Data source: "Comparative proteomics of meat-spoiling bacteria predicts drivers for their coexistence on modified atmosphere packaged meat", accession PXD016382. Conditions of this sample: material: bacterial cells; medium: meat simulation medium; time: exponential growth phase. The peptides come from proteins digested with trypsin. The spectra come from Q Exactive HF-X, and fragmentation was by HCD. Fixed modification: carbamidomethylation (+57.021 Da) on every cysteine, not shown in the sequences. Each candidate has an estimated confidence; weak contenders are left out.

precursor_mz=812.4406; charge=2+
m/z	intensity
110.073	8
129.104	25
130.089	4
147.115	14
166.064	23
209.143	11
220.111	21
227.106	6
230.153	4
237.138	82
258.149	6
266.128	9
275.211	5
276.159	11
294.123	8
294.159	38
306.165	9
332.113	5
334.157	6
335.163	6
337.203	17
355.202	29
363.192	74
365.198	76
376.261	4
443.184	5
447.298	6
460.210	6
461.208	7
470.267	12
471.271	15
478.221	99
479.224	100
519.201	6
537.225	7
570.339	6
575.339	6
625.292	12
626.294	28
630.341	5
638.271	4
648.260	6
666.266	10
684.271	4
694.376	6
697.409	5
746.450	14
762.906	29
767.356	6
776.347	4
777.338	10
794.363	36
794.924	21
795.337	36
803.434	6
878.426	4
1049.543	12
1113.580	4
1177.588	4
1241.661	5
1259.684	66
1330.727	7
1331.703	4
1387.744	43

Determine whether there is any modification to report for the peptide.
The answer is no.

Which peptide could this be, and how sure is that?
VHGAPLGMDGIEATKK - secure, 99%

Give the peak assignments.
y1 147.12 | y2 275.21 | y3 376.26 | y4 447.30 | y7 746.45 | y10 1049.54 | y12 1259.68 | y12^2 630.34 | y13 1330.73 | y14 1387.74 | y14^2 694.38 | y15^2 762.91 | b2 237.14 | b3 294.16 | b4 365.20 | b6 575.34 | b9 878.43 | b12 1177.59 | y1-H2O 129.10 | y1-NH3 130.09 | a2 209.14 | a4 337.20 | parent-H2O^2 803.43 | int. HGA 266.13 | imm H 110.07

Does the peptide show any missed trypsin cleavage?
Yes; the enzyme missed 1, after K15.

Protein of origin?
Transketolase (tkt, A0AAW8R8E8, Carnobacterium divergens), residues 261 to 276.